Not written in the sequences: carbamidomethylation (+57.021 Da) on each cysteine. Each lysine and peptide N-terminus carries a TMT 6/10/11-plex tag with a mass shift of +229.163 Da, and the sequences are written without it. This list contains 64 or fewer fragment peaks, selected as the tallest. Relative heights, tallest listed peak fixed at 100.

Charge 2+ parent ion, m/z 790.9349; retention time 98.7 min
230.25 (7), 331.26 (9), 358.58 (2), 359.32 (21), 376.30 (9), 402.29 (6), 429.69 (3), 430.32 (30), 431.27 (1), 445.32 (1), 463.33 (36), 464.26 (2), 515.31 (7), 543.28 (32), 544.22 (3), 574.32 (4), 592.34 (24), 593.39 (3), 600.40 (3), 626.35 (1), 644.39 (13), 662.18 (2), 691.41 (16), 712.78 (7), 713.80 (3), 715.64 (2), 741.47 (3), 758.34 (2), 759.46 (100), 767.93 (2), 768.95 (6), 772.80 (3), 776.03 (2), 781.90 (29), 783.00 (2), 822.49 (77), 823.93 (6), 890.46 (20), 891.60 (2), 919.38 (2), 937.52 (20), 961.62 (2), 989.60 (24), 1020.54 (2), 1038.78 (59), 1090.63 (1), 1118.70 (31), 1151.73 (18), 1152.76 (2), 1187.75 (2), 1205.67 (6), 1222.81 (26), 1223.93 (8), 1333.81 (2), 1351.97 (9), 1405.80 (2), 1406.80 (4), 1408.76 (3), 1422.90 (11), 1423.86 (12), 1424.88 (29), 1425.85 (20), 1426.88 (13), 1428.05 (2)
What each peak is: 376.30 y1 | 463.33 y2 | 592.34 y3 | 691.41 y4 | 822.49 y5 | 937.52 y6 | 1038.78 y7 | 1151.73 y8 | 1222.81 y9 | 430.32 b2 | 543.28 b3 | 644.39 b4 | 759.46 b5 | 890.46 b6 | 989.60 b7 | 1118.70 b8 | 445.32 y2-H2O | 574.32 y3-H2O | 919.38 y6-H2O | 1020.54 y7-H2O | 741.47 b5-H2O | 331.26 a1 | 402.29 a2 | 515.31 a3 | 961.62 a7 | 359.32 b1 or y1-NH3 | 781.90 prec-H2O^2 | 431.27 b2 isotope | 464.26 y2 isotope | 544.22 b3 isotope | 593.39 y3 isotope | 891.60 b6 isotope | 1152.76 y8 isotope | 1223.93 y9 isotope
Hits:
* EAITDMVESK: 0.99
Calculated mass: 1579.8533 Da; Precursor error: +1.2 ppm; Matched intensity: 79%; Cleavages seen: 9 of 9; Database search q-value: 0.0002; Source protein: fructose-bisphosphate aldolase (FBA, A0SNW9); Species: Paratrimastix pyriformis; Observed mass: 1579.855 Da

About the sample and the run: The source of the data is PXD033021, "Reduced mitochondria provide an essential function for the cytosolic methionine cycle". Sample source (organism): Paratrimastix pyriformis. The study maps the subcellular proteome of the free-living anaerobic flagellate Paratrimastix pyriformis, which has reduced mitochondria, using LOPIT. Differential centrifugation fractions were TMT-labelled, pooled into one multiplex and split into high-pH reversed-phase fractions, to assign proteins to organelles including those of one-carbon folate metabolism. Conditions of this sample: material: cells; tmt channels: differential centrifugation subcellular fractions (LOPIT). The proteins underwent trypsin digestion. Instrument = Orbitrap Fusion; fragmentation = CID. Fragments were measured at unit resolution, so match them within 0.5 m/z.